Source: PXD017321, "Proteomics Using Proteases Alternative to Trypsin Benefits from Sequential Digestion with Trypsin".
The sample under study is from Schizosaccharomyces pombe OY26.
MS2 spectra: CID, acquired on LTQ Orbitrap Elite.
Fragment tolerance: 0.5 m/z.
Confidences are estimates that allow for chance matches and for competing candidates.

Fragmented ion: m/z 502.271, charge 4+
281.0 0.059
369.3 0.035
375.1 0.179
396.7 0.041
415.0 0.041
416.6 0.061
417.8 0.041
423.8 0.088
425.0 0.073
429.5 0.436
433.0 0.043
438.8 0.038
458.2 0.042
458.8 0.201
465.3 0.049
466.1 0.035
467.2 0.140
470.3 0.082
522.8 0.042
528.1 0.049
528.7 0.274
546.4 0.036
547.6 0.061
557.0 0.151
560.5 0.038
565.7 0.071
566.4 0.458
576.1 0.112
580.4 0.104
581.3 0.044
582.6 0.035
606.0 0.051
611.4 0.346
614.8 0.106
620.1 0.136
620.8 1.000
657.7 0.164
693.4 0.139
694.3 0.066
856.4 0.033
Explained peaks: b5 (470.3), b10++ (547.6), b15+++ (566.4), b11++ (576.1), y4 (580.4), y4 M+1 (581.3), b16+++ or y15-H2O+++ (620.8), b12++ (657.7), y5 (693.4), y5 M+1 (694.3)
Candidate peptides: {"AGRGKSFKNFGYLRLYE": "99%"}
Mods: none
Chemical formula: C93H140N26O24
Monoisotopic mass: 2005.0534 Da
Matched intensity: 43%
Backbone bonds with an ion: 6 of 16
Residues whose order the peaks leave open: A1-K5, S6-F10, R14-L15, Y16-E17